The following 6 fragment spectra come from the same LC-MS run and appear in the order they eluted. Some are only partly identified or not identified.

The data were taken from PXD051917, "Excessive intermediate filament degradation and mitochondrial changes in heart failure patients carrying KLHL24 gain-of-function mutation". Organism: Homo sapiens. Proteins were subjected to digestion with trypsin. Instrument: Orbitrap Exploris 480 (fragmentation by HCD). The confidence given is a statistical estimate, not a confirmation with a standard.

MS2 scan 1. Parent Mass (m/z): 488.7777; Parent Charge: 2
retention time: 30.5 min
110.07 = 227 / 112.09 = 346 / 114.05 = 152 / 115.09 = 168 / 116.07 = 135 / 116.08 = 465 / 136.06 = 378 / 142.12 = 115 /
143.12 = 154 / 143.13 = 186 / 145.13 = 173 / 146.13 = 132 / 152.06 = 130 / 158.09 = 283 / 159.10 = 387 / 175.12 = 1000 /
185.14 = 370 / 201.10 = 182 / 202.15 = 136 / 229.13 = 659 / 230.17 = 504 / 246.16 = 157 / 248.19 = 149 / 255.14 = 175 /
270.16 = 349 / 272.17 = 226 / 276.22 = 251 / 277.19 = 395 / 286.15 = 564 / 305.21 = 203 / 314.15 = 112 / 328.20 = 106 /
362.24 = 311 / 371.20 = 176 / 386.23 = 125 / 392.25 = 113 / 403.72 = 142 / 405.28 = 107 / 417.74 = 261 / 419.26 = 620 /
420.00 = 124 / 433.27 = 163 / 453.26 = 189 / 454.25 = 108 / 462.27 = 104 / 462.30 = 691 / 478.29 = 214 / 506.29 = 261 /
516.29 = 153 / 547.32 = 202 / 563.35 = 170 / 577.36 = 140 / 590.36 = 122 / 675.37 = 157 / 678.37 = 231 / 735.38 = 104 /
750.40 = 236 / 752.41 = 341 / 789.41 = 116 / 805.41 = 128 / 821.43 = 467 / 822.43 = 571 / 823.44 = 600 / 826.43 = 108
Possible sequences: no peptide assigned

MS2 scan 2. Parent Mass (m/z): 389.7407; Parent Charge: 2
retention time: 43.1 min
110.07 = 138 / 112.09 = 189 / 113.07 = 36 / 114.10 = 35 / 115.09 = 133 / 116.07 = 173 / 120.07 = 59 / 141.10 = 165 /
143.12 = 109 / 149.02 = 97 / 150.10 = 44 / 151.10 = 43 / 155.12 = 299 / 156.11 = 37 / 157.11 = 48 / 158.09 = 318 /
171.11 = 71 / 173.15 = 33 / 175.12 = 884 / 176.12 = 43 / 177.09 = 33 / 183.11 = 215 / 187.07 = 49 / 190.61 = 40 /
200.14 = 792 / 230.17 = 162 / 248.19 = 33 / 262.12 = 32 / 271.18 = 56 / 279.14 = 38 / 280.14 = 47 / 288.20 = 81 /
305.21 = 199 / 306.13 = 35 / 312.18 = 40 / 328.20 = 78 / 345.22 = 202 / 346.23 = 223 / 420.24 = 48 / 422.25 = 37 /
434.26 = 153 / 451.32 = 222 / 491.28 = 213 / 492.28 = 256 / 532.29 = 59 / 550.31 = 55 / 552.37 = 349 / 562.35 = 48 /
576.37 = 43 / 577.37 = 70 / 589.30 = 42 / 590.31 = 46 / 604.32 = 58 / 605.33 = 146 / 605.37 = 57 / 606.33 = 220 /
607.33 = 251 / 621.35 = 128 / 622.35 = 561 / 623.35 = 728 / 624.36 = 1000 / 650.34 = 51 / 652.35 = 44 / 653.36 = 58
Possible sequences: no confident match

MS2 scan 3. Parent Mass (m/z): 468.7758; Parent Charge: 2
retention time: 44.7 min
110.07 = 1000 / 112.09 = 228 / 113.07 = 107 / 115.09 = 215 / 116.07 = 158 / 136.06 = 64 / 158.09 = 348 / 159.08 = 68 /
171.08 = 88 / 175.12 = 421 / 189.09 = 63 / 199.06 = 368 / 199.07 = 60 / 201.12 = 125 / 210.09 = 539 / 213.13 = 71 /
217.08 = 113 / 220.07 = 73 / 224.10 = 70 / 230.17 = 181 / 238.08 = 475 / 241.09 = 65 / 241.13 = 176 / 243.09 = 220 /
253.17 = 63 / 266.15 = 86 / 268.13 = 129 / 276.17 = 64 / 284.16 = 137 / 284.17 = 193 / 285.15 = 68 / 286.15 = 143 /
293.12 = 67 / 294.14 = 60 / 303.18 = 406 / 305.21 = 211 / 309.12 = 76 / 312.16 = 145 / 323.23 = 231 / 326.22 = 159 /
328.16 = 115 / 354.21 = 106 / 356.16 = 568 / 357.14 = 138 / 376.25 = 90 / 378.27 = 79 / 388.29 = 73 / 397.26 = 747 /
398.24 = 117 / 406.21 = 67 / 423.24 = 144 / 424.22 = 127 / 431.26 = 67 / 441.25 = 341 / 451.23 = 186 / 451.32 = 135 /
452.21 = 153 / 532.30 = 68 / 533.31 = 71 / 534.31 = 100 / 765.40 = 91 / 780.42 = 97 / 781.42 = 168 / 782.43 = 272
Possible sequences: not identified

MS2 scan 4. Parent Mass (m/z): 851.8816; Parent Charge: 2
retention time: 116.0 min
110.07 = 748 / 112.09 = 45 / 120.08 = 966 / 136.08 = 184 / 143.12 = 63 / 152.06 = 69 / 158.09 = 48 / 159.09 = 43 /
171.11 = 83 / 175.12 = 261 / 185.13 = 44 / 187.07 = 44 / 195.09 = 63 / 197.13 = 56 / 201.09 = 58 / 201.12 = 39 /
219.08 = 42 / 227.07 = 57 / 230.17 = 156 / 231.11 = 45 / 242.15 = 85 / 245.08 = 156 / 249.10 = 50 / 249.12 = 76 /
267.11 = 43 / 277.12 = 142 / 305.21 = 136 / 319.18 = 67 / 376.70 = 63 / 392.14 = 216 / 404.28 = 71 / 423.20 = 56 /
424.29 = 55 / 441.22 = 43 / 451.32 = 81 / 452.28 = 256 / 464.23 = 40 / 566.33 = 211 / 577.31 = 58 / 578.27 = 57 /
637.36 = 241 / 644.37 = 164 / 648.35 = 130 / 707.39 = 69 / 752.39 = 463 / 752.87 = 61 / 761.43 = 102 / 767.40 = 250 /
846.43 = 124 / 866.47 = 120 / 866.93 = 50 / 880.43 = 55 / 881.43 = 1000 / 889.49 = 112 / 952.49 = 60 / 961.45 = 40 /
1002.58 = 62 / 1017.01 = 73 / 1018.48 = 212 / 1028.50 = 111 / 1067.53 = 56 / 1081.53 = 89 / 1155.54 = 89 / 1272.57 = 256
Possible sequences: unknown
Some peaks fit a peptide that may have been co-isolated: [+304.2071]-VSSELEQARPQTSGEEELQLQLALAMSR (4+, m/z 851.95): y(1) (175.12); y(4) (464.23); y(5) (577.31); y(6) (648.35); b(4) (707.39); y(7) (761.43); y(8) (889.49); y(9) (1002.58)

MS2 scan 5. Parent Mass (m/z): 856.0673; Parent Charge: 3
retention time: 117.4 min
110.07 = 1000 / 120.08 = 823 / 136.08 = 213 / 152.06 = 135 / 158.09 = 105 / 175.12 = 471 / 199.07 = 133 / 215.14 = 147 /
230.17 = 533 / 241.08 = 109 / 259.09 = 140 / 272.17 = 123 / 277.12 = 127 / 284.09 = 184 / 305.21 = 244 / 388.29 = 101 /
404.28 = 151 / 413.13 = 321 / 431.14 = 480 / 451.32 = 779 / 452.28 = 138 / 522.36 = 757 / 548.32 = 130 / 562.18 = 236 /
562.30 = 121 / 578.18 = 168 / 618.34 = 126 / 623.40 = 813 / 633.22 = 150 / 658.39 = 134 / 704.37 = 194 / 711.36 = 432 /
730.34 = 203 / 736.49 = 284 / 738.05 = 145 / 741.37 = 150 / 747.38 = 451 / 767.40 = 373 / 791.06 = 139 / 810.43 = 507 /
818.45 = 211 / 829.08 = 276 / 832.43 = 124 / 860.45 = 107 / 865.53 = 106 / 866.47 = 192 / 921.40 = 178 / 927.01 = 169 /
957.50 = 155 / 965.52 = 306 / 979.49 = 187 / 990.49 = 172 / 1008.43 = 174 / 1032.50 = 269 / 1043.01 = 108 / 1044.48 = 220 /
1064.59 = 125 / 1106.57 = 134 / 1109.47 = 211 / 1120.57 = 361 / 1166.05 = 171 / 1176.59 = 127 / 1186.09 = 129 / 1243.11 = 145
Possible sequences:
- [+304.2071]-GFSDVFEEEITSGGFC[+57.0215]GGNPR [strong]
Matched peaks: imm. F (120.08); y(1)-NH3 (158.09); y(1) (175.12); y(2) (272.17); cleaved tag (305.21); b(4) (711.36); b(5) (810.43); y(9) (921.40); b(6) (957.50); y(10) (1008.43); y(11) (1109.47)

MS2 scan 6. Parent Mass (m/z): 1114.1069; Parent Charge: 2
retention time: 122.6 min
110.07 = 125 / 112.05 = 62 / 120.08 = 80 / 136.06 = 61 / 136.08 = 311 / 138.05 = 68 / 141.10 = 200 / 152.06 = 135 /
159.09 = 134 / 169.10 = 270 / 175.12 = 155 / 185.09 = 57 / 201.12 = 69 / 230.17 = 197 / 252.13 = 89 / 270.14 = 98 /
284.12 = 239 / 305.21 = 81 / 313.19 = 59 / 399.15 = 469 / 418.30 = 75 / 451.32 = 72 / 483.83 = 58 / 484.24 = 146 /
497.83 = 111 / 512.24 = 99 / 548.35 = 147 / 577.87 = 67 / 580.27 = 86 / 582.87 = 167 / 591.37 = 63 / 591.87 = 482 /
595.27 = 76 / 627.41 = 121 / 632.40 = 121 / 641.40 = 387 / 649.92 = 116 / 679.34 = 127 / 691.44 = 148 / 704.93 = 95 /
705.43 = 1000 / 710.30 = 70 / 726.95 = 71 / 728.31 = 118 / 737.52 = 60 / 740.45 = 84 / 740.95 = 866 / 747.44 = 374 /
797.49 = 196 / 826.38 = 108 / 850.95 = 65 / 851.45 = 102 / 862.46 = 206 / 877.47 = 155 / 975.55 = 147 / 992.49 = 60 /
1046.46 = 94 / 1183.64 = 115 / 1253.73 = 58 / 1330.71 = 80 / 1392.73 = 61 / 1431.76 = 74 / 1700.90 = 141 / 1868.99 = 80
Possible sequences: unidentified